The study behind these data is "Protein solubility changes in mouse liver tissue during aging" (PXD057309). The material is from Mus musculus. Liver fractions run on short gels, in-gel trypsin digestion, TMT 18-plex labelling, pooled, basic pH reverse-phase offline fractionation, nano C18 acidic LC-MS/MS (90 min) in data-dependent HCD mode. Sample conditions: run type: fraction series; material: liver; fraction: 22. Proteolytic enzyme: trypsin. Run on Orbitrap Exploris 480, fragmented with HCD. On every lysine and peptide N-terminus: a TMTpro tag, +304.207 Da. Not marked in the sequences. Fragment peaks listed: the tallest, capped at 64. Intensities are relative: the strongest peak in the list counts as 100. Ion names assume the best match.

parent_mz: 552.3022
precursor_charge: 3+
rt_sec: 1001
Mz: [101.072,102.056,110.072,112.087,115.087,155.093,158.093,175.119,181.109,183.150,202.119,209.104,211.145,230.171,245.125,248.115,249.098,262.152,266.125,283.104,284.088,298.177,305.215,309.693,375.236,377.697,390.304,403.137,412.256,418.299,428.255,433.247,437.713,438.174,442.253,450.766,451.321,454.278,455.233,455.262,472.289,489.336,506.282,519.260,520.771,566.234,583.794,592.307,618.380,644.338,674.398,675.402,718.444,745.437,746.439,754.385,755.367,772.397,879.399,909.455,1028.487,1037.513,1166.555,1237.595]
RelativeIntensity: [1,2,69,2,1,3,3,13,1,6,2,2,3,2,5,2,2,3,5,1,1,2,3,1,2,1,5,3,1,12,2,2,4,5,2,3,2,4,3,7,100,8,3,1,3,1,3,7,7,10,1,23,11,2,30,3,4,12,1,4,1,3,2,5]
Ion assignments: {"175.119": "y1 +R", "262.152": "y2 +S", "375.236": "y3 +L", "472.289": "y4 +P", "644.338": "y6 +GD", "772.397": "y7 +Q", "909.455": "y8 +H", "455.233": "y8^2+", "1037.513": "y10 +GA", "519.260": "y10^2+", "1166.555": "y11 +E", "1237.595": "y12 +A", "418.299": "b1 +I", "489.336": "b2 +A", "618.380": "b3 +E", "675.402": "b4 +G", "746.439": "b5 +A", "442.253": "b6^2+ +H", "506.282": "b7^2+ +Q", "592.307": "b9^2+ +GD", "158.093": "y1-17", "245.125": "y2-17", "454.278": "y4-18", "455.262": "y4-17", "754.385": "y7-18", "755.367": "y7-17", "377.697": "y7-18^2+", "433.247": "b6-18^2+", "583.794": "b9-17^2+", "390.304": "a1", "718.444": "a5", "181.109": "internal AH-28", "183.150": "internal PL-28", "209.104": "internal AH", "211.145": "internal PL", "266.125": "internal HQ", "298.177": "internal PLS", "438.174": "internal HQGD", "101.072": "imm(Q)", "102.056": "imm(E)", "110.072": "imm(H)", "112.087": "imm(R-17)", "305.215": "cleaved tag"}
Proposed peptide: IAEGAHQGDPLSR (confidence 99%)
Monoisotopic mass: 1653.8759 Da
Intensity explained: 90%
Cleavages seen: 11 of 12
Protein match: N-acetyl-D-glucosamine kinase (Nagk, Q9QZ08)
Position in protein: 220-232
Organism: Mus musculus
Neutral mass: 1653.885 Da
Residues the ladder does not order: G8-D9